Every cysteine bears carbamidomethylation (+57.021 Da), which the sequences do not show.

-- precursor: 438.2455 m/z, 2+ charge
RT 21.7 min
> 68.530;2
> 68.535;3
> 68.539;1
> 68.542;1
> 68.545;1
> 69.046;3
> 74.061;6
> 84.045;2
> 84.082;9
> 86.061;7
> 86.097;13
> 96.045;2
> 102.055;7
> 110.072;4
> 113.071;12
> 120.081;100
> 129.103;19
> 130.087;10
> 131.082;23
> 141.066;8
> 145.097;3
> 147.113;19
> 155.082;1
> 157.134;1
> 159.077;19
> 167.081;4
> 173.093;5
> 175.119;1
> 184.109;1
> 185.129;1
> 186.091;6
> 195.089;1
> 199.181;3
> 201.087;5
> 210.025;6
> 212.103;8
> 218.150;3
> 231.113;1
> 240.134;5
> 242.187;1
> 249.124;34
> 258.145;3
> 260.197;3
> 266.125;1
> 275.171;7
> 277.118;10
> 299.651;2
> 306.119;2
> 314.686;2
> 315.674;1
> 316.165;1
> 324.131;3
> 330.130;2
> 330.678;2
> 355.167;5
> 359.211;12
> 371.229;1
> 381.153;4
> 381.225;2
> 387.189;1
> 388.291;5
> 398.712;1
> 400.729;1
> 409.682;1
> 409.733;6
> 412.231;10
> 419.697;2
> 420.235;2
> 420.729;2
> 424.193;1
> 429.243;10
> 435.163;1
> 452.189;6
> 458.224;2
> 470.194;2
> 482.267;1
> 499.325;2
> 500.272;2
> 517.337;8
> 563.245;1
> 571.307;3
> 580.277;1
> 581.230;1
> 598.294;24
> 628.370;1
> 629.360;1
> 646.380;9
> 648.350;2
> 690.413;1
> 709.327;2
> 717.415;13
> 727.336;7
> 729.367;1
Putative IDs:
1. GTAEEKIK - 99%
Formula: C37H66N10O14
Theoretical neutral mass: 874.4760 Da
Explained intensity: 40%
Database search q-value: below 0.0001
Protein match: Succinate--CoA ligase [ADP-forming] subunit alpha (sucD, P66866)
Position in protein: 257-264
Organism: Staphylococcus aureus
Neutral mass: 874.476 Da
Residues whose order the peaks leave open: none
Ion assignments:
- a2, 131.082
- y1, 147.113
- y1-H2O, 129.103
- b2, 159.077
- imm L/I, 86.097
- y6, 717.415
- y6 2+, 359.211
- precursor-H2O 2+, 429.243
- y1-NH3, 130.087
- imm K-NH3, 84.082
- y5, 646.380
- b2-H2O, 141.066
- y4, 517.337
- b3-H2O, 212.103
- imm E, 102.055
- imm T, 74.061
- y7 2+, 409.733
- y3, 388.291
- y2, 260.197
- y5-H2O 2+, 314.686
- int. EEKI, 500.272
- int. AEEK, 458.224
- y4-H2O, 499.325
- b5-H2O, 470.194
- int. AEE, 330.130
- imm E-H2O, 84.045
- int. EKI, 371.229
- y7-H2O 2+, 400.729
- int. EEK, 387.189
- y5-H2O, 628.370
- y2-H2O, 242.187
Probable co-eluting peptide: FEGEHGAK (2+, m/z 437.71): y2 218.150, y3 275.171, b2 277.118, y4 412.231, y6 598.294, y7 727.336

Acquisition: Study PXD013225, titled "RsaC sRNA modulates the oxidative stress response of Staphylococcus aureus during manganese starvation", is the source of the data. Species: Staphylococcus aureus. The study examines how the atypical small RNA RsaC of Staphylococcus aureus controls the oxidative stress response, manganese import and nutritional immunity. Label-free proteomics compared cytoplasmic proteins of tested strains grown for 6 h in BHI or in manganese-depleted (chelex-treated) BHI with or without added MnCl2. Enzymatic digestion was performed using trypsin.